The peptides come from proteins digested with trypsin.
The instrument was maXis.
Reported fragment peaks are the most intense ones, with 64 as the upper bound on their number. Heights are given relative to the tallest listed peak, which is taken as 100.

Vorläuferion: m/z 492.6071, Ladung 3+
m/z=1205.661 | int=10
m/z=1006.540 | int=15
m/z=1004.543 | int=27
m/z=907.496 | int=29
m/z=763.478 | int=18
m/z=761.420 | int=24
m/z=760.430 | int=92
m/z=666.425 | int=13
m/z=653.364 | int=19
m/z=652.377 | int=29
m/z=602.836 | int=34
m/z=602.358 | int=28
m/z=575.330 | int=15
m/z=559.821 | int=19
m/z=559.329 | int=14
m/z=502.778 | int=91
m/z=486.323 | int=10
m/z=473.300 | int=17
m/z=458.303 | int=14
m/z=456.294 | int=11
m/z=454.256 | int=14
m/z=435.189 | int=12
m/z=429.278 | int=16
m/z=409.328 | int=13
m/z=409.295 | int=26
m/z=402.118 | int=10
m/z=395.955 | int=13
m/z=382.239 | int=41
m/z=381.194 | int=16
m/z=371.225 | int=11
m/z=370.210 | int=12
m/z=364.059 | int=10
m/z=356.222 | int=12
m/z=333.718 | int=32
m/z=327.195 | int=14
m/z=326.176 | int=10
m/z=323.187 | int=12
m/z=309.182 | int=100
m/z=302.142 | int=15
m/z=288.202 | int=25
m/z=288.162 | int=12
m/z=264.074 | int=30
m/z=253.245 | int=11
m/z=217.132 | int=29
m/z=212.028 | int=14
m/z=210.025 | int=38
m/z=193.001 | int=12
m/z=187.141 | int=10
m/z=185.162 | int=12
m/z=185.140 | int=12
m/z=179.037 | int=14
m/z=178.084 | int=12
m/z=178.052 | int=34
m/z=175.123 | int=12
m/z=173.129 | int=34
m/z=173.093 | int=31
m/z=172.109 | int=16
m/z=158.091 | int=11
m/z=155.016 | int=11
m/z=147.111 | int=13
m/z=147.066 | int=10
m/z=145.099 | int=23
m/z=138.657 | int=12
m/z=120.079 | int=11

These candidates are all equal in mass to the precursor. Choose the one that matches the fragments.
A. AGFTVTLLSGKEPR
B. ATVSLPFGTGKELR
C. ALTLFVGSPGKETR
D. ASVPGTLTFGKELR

Choice B (ATVSLPFGTGKELR). Matches (b and y ions) = 1 for A, 11 for B, 0 for C and 2 for D.

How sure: highly likely, 90%
Peaks accounted for:
120.079: Imm-F
145.099: a2
158.091: y1-NH3
173.093: b2
288.202: y2
371.225: internal KEL
454.256: y8^2+
502.778: y9^2+
559.329: y10^2+
602.358: y5
602.836: y11^2+
652.377: y12^2+
760.430: y7
907.496: y8
1004.543: y9